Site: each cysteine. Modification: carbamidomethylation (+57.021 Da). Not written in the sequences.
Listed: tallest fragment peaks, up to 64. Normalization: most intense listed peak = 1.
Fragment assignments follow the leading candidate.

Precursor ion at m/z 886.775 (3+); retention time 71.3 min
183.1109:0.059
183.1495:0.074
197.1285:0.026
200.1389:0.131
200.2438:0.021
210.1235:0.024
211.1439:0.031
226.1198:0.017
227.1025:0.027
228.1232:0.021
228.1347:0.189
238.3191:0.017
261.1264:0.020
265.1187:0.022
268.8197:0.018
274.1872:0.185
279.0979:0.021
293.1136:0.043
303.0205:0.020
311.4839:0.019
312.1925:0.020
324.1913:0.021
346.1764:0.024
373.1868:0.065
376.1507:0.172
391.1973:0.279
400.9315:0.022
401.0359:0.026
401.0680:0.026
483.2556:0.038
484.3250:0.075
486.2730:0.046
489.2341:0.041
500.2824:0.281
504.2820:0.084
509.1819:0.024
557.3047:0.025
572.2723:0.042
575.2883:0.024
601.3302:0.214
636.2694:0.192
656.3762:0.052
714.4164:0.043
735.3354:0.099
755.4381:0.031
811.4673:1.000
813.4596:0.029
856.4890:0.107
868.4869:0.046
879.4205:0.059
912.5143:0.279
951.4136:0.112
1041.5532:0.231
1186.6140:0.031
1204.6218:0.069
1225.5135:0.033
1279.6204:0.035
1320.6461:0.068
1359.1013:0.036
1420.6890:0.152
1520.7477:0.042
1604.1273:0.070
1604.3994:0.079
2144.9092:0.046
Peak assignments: 811.47 -> y7, 500.28 -> y4, 912.51 -> y8, 391.20 -> b3, 1041.55 -> y9, 601.33 -> b5, 636.27 -> internal-PYDLM(ox), 228.13 -> b2, 274.19 -> y2, 376.15 -> internal-PYD, 1420.69 -> y12, 200.14 -> a2, 735.34 -> internal-PYDLM(ox)V, 504.28 -> b4, 183.15 -> internal-IP-CO, 1204.62 -> y10, 373.19 -> b3-H2O, 879.42 -> b7, 486.27 -> b4-H2O, 293.11 -> internal-YE, 714.42 -> y6, 489.23 -> internal-IPYD, 483.26 -> y4-NH3, 211.14 -> internal-IP, 1186.61 -> y10-H2O, 227.10 -> internal-PE, 210.12 -> b2-H2O, 265.12 -> internal-YE-CO, 279.10 -> internal-YD, 261.13 -> internal-LM(ox), 312.19 -> internal-TPI
Possible identities:
  QVYIPYDLM(ox)VTDYETPITPEVR, probability 99%
Chemical formula: C121H184N26O39S; Theoretical neutral mass: 2657.2935 Da; Cleavages seen: 13 of 21; Observed mass: 2657.303 Da; Stretches of unproven order: Q1-V2, Y6-D7, L8-V10, T11-D12, I17-T18, P19-E20, V21-R22

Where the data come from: This one is from Schistosoma mansoni. Proteolytic enzyme: trypsin.